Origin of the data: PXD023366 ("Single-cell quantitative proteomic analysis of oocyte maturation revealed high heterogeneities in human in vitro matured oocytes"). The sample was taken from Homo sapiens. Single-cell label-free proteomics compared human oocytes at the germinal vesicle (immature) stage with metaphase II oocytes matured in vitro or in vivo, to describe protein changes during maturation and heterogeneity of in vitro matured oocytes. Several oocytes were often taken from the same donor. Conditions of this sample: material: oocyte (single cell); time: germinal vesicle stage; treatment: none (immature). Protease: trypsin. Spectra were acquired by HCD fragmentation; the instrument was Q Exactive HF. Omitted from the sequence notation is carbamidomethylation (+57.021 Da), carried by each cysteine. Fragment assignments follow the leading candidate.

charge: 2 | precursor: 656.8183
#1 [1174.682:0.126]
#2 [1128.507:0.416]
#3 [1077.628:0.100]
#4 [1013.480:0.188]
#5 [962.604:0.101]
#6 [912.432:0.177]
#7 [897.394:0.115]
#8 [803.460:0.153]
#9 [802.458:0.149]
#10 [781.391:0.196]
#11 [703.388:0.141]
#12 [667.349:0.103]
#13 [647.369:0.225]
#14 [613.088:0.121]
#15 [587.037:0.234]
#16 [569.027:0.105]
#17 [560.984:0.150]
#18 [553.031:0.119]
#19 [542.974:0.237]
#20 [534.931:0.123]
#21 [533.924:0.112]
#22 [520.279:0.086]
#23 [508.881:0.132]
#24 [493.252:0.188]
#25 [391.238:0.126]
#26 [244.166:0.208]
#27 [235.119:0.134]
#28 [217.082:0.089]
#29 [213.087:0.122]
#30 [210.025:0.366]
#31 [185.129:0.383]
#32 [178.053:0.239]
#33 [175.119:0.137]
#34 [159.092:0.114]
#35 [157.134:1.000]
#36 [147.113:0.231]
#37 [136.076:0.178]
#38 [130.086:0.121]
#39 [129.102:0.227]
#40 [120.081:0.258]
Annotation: 157.134: a2+; 1128.507: y9+; 185.129: b2+; 120.081: imm. F; 147.113: y1+; 129.102: y1-H2O+; 781.391: y6+; 1013.480: y8+; 912.432: y7+; 391.238: y3+; 130.086: y1-NH3+; 667.349: y5+; 217.082: internal DT; 520.279: y4+
Best candidate: ALDTMNFEMLK (confident)
Formula: C57H93N13O18S2
Calculated monoisotopic mass: 1311.6203 Da
Matched intensity: 47%
Cleavages seen: 8 of 10
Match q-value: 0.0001
From protein: Polyadenylate-binding protein 1-like (PABPC1L, Q4VXU2)
Measured neutral mass: 1311.622 Da
Order not shown by the fragments: A1-L2, M9-L10